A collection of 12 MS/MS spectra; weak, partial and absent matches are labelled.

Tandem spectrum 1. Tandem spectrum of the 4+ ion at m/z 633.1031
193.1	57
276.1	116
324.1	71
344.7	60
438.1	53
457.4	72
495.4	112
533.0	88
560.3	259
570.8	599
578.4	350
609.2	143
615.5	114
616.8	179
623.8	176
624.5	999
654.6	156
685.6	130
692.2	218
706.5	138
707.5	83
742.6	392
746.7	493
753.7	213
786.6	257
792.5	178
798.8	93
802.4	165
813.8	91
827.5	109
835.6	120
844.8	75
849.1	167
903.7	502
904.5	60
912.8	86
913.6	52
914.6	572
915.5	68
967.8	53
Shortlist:
1. EYYLK[Label:13C(6)15N(2)]DIINHLNYK[Label:13C(6)15N(2)]QPQVVK[Label:13C(6)15N(2)]: 99%
Modifications: a heavy SILAC label on K5, a heavy SILAC label on K14 and a heavy SILAC label on K20 | Monoisotopic mass: 2528.3853 Da | Share of listed intensity explained: 58% | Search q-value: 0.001
Peak labels:
570.8	y14^3
903.7	b14-H2O^2
746.7	y18^3
742.6	y12^2
578.4	y5
560.3	y5-H2O or y9^2
692.2	y17^3
616.8	y10^2
792.5	b19^3 or a6
802.4	b6-H2O
654.6	y16^3
706.5	y6
685.6	y11^2
835.6	b13-H2O^2
495.4	y12^3
798.8	y13^2
533.0	y13^3
912.8	b14^2 or y15^2
707.5	y6 M+1
844.8	b13^2
457.4	y11^3
967.8	b15-H2O^2
438.1	b3-H2O

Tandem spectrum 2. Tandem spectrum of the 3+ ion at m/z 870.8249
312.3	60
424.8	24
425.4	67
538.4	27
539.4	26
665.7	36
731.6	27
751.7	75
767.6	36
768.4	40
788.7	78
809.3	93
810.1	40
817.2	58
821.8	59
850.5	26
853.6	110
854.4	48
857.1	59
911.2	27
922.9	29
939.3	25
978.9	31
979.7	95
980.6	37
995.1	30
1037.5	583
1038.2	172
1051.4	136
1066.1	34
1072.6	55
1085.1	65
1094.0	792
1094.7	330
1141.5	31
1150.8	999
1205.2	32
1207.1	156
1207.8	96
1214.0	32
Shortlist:
1. [Delta:H(2)C(2)]-TAIIIDDIIDTAGTITLAAQALKDK: 40%
Peak labels:
1094.0	y21^2
1037.5	y20^2
1207.1	y23^2
853.6	a8
979.7	y19^2
809.3	y16^2
751.7	y15^2
425.4	b4
312.3	b3
768.4	b7
665.7	y13^2
538.4	b5

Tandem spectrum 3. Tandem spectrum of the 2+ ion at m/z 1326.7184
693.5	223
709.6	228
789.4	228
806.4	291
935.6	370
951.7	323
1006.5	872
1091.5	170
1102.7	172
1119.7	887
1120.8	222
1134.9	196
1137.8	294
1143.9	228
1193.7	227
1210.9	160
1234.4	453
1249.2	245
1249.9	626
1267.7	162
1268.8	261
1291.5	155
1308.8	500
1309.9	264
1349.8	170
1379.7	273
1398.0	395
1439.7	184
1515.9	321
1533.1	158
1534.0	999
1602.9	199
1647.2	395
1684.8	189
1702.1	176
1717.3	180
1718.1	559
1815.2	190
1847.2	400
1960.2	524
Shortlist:
1. ANHEQIIEAIK[Label:13C(6)15N(2)]EMSVLELNDLVK[Label:13C(6)15N(2)]: 99%
Modifications: a heavy SILAC label on K11 and a heavy SILAC label on K23 | Monoisotopic mass: 2651.4175 Da | Share of listed intensity explained: 75% | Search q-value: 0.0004
Peak labels:
1534.0	y13
1119.7	b10
1006.5	b9
1249.9	b22^2
1718.1	y15
1960.2	y17
1234.4	y21^2
1847.2	y16
1398.0	y12
1647.2	y14
935.6	b8
951.7	y8
1515.9	b13
1137.8	y10
806.4	b7
1268.8	y11
709.6	y6
1143.9	b20^2
789.4	b7-NH3
693.5	b6
1602.9	b14
1815.2	b16
1702.1	b15
1102.7	b10-NH3
1291.5	y22^2

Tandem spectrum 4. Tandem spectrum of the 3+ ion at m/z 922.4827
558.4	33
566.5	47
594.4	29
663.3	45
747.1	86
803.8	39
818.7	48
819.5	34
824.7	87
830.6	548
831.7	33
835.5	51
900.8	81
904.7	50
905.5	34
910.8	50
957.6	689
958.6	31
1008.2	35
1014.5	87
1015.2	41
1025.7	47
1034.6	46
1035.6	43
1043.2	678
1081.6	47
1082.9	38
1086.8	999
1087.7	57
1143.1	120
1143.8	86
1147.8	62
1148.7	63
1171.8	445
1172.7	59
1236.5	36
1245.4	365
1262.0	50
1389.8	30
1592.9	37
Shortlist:
1. YLFGLSGNPSAC[Carbamidomethyl]FTGFELFVK[Label:13C(6)15N(2)]PAVK[Label:13C(6)15N(2)]: 90%
Modifications: carbamidomethylation on C12, a heavy SILAC label on K21 and a heavy SILAC label on K25 | Monoisotopic mass: 2764.4269 Da | Share of listed intensity explained: 66% | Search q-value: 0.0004
Peak labels:
1086.8	y20^2
957.6	y17^2
1043.2	y19^2
1171.8	y22^2
1245.4	y23^2
1143.1	y21^2
1014.5	y18^2
900.8	y16-NH3^2 or y8-NH3
835.5	b8-NH3
663.3	b6-H2O
558.4	y5
594.4	b5

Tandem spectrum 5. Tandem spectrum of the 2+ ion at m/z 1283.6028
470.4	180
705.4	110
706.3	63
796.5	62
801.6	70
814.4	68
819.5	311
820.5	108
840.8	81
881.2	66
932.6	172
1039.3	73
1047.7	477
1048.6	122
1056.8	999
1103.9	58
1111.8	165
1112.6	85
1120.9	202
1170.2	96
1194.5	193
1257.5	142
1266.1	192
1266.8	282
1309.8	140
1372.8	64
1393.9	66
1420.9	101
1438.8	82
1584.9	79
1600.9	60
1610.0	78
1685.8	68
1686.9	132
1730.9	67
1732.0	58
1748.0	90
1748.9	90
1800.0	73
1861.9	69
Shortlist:
1. LNVQPTNNTFQDFDINYNGDTK[Label:13C(6)15N(2)]: 99%
Modifications: a heavy SILAC label on K22 | Monoisotopic mass: 2565.1863 Da | Share of listed intensity explained: 73% | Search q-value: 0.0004
Peak labels:
1056.8	y18^2
1047.7	y9
819.5	y7
1120.9	y19^2
1194.5	y10
932.6	y8
1111.8	b10-H2O or y19-H2O^2
1257.5	b11
1309.8	y11
1048.6	y9 M+1
705.4	y6
820.5	y7 M+1
1420.9	y12-NH3
1170.2	y20^2
1748.0	b15
1748.9	b15 M+1
1584.9	y13
1800.0	y15
801.6	y7-H2O
1861.9	b16
1685.8	y14
1730.9	b15-NH3
1372.8	b12
706.3	y6 M+1
1732.0	b15-NH3 M+1

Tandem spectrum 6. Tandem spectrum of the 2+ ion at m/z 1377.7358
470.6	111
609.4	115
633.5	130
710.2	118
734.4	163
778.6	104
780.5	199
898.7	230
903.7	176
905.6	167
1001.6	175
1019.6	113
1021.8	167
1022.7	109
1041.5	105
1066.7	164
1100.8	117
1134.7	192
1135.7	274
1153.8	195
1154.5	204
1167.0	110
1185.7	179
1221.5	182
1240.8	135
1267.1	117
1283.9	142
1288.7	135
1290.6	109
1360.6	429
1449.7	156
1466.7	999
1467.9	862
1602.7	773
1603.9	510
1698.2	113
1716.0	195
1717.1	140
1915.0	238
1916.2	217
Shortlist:
1. LTVAANNGVAQIK[Label:13C(6)15N(2)]PTNSGLYTTVYDK[Label:13C(6)15N(2)]: 90%
Modifications: a heavy SILAC label on K13 and a heavy SILAC label on K26 | Monoisotopic mass: 2753.4571 Da | Share of listed intensity explained: 59% | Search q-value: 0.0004
Peak labels:
1466.7	y13
1467.9	y13 M+1
1602.7	y14
1603.9	y14 M+1
1135.7	b12-NH3
1915.0	y17
1154.5	y10
1716.0	y15
1134.7	b12-H2O
1221.5	y23^2
1185.7	y22^2
734.4	y6
1449.7	y13-NH3
1717.1	y15 M+1
1288.7	b13
633.5	y5

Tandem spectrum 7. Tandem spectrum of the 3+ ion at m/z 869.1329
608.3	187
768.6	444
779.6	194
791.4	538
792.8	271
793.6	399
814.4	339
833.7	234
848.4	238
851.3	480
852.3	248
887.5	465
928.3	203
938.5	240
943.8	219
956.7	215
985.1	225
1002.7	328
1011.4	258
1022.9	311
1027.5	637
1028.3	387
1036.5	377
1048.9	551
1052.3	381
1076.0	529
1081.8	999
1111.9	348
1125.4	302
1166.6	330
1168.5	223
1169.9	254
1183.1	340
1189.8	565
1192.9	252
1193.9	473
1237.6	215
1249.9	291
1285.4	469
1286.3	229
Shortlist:
1. FEASVAGGIPIVNAINNGLNANNISK[Label:13C(6)15N(2)]: 90%
Modifications: a heavy SILAC label on K26 | Monoisotopic mass: 2604.3751 Da | Share of listed intensity explained: 21% | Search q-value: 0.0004
Peak labels:
887.5	y17^2
768.6	y7 or b16-H2O^2
1036.5	y21^2
1183.1	b24^2
814.4	b9-H2O
1166.6	y11
938.5	y9
943.8	y18^2
1237.6	b13-H2O

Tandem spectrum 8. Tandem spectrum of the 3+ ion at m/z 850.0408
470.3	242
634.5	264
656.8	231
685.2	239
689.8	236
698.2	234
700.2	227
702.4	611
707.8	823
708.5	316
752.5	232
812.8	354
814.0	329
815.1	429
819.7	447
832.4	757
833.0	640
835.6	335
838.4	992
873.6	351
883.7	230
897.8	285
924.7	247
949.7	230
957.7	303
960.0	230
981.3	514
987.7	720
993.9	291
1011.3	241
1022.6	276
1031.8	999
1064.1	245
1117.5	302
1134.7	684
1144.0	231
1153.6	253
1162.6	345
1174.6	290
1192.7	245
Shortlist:
1. MNFNQFENQNFFNGNPSDTFK[Label:13C(6)15N(2)]: 90%
Modifications: a heavy SILAC label on K21 | Monoisotopic mass: 2547.1005 Da | Share of listed intensity explained: 35% | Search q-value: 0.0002
Peak labels:
838.4	b13^2
707.8	b11^2
987.7	y9
1134.7	y10
702.4	y6
819.7	y14^2
873.6	y8
957.7	y16^2
634.5	b10^2
1153.6	b9

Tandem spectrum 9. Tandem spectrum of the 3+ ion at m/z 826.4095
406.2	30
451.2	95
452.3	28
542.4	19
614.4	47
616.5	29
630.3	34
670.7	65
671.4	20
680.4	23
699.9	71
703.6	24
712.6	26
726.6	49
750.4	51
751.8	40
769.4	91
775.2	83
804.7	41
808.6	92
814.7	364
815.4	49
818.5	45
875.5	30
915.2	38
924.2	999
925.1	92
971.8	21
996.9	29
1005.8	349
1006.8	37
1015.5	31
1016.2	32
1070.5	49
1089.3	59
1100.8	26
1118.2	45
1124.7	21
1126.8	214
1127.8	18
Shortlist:
1. QPLEYPSC[Carbamidomethyl]GSVFQR[Label:13C(6)15N(4)]PPGHFAGK[Label:13C(6)15N(2)]: 90%
Modifications: carbamidomethylation on C8, a heavy SILAC label on R14 and a heavy SILAC label on K22 | Monoisotopic mass: 2476.2077 Da | Share of listed intensity explained: 58% | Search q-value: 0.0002
Peak labels:
924.2	y17^2
1005.8	y18^2
1126.8	y20^2
451.2	b4-NH3
769.4	b21-H2O^3 or b21-NH3^3
775.2	b21^3
815.4	b7
818.5	y8
630.3	y11^2
875.5	y16^2
452.3	b4-NH3 M+1

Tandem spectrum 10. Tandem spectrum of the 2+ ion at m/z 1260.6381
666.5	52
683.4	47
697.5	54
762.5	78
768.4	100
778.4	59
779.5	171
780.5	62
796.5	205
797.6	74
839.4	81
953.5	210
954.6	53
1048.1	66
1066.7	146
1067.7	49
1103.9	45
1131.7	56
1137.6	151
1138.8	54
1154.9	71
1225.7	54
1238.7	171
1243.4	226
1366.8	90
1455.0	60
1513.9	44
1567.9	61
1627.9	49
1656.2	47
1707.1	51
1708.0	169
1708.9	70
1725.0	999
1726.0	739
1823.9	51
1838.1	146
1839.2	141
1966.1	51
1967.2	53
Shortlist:
1. NQALQQLPNFQTALNAANNEANK[Label:13C(6)15N(2)]: 99%
Modifications: a heavy SILAC label on K23 | Monoisotopic mass: 2519.2608 Da | Share of listed intensity explained: 88% | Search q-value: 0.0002
Peak labels:
1725.0	y16
1726.0	y16 M+1
953.5	y9
796.5	b7
1238.7	y12
779.5	b7-NH3
1708.0	y16-NH3
1137.6	y11 or b10-NH3
1066.7	y10
1838.1	y17
1839.2	y17 M+1
768.4	y7
1366.8	y13
839.4	y8
797.6	b7 M+1
1154.9	b10
1708.9	y16-NH3 M+1
780.5	b7-NH3 M+1
1567.9	b14
1455.0	b13
778.4	b7-H2O
697.5	y6
954.6	y9 M+1
1967.2	y18 M+1
666.5	b6-NH3
1966.1	y18
1823.9	b17
1707.1	y16-H2O
1627.9	y15
1067.7	y10 M+1
683.4	b6
1513.9	y14

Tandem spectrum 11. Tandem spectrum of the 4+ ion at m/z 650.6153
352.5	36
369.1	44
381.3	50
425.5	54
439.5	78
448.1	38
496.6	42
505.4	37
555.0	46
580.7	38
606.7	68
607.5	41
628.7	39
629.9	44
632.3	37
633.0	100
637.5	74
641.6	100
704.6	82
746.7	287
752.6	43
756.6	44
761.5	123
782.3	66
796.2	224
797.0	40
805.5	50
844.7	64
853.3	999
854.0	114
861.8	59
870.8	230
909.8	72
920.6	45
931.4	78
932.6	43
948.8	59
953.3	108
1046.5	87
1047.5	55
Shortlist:
1. FK[Carbamidomethyl]YAQSLNVNAHPVIVGPITFVK: 65%
Peak labels:
853.3	y16^2
746.7	y14^2
870.8	b15^2
796.2	y15^2
761.5	y7
953.3	y18^2
633.0	b17^3
704.6	y6
909.8	y17^2
782.3	b6
948.8	b17^2
555.0	b9^2
505.4	b8^2

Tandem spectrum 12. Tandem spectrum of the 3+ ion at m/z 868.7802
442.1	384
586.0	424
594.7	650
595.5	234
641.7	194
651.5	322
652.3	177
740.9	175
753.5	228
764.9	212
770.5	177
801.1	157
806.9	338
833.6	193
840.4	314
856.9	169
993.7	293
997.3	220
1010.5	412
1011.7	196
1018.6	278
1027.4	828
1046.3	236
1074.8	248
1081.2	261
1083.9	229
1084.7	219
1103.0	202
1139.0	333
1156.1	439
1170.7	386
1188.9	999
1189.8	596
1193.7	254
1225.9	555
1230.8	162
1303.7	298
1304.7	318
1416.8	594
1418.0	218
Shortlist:
1. FYQLPQSEYFLPSQTNFIFVK[Label:13C(6)15N(2)]: 90%
Modifications: a heavy SILAC label on K21 | Monoisotopic mass: 2603.3192 Da | Share of listed intensity explained: 52% | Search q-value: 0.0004
Peak labels:
1188.9	y10
1027.4	y17^2
594.7	y10^2
1189.8	y10 M+1
1416.8	b11
1225.9	b20^2
806.9	y13^2
651.5	y11^2
1303.7	b10
993.7	b8
1074.8	y9-NH3 or y18-H2O^2
1046.3	b17^2
1083.9	y18^2
1418.0	b11 M+1
1103.0	b18^2
801.1	b13^2

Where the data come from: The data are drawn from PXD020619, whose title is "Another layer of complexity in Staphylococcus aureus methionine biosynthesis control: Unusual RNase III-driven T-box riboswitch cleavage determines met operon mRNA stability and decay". Material from Staphylococcus aureus subsp. aureus str. Newman was analysed. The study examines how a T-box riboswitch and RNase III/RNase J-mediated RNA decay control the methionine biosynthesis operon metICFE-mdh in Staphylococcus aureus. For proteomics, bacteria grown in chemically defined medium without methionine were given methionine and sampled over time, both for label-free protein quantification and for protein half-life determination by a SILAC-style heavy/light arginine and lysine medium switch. Digestion: trypsin. Fragment tolerance: 0.5 m/z.